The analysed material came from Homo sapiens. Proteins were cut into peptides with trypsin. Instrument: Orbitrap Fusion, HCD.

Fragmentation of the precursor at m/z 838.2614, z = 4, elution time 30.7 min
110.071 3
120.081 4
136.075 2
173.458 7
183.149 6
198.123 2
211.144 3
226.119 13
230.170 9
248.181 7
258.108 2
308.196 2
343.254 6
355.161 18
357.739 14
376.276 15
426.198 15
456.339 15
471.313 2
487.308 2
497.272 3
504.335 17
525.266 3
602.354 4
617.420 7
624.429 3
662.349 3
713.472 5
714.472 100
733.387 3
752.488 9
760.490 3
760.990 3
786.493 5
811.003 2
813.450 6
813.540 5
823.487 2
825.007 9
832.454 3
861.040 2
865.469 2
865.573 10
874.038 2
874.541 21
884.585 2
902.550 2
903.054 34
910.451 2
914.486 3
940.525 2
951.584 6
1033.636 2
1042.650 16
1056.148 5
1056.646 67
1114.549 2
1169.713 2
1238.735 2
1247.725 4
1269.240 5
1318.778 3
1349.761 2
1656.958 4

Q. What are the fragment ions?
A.
mz,ion
376.276,y1 +K(+229.16)
504.335,y2 +Q
617.420,y3 +L
714.472,y4 +P
357.739,y4^2
813.540,y5 +V
884.585,y6 +A
1238.735,y9 +PQE
343.254,b1 +(+229.16)-L
456.339,b2 +L
624.429,b4 +PA
752.488,b5 +Q
865.573,b6 +L
760.490,b10^2
825.007,b11^2 +E
874.541,b12^2 +V
903.054,b13^2 +G
951.584,b14^2 +P
1056.646,b16^2 +PL
1269.240,b20^2
1318.778,b21^2 +V
487.308,y2-17
183.149,int. LP-28
198.123,int. PQ-28
211.144,int. LP
226.119,int. PQ
258.108,int. QE
308.196,int. PPL
355.161,int. PQE
426.198,int. PQEA
525.266,int. PQEAV
662.349,int. PPLPQE
230.170,intact tag
760.990,b10^2 13C

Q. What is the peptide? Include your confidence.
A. {"(+229.16)-LLPAQLPAEK(+229.16)EVGPPLPQEAVPLQK(+229.16)": "very high"}

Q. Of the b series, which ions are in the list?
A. b1, b2, b4, b5, b6, b10, b11, b12, b13, b14, b16, b20 and b21.